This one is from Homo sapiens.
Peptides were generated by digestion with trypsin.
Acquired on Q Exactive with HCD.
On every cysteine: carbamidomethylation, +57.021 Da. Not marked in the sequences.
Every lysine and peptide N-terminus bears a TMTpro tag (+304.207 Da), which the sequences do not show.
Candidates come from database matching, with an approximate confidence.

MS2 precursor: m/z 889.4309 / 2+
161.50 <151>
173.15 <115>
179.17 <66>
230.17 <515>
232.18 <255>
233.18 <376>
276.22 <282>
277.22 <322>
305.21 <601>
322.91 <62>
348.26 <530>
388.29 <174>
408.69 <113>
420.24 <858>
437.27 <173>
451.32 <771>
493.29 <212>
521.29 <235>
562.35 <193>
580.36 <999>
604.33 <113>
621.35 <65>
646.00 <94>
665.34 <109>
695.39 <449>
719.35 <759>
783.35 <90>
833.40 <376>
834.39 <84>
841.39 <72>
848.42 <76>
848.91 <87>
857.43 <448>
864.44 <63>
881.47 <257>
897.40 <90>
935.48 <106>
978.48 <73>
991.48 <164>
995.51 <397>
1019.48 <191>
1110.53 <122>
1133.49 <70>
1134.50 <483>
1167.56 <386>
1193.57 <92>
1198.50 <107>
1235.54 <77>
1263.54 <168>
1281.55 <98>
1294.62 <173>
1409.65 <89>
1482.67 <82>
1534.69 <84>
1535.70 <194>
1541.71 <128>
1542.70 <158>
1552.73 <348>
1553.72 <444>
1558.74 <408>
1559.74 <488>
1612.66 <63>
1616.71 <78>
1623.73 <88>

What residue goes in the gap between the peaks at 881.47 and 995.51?
Between the peaks lies a gap of 114.04, matching asparagine (N), for which the residue mass is 114.04.

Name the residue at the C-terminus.
Lysine, i.e. K.

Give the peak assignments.
451.32	y_1
580.36	y_2
695.39	y_3
881.47	y_4
995.51	y_5
1110.53	y_6
420.24	b_1
521.29	b_2
783.35	b_4
897.40	b_5
1198.50	b_7
562.35	y_2-H2O
864.44	y_4-NH3
978.48	y_5-NH3
1193.57	y_7-CH4SO
1294.62	y_8-CH4SO
604.33	b_3-CH4SO
719.35	b_4-CH4SO
833.40	b_5-CH4SO
1019.48	b_6-CH4SO
1134.50	b_7-CH4SO
1263.54	b_8-CH4SO
493.29	a_2
857.43	prec-CH4SO(2+)
305.21	whole tag

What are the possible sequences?
DTM[+15.9949]DNWDEK
Probability: 99%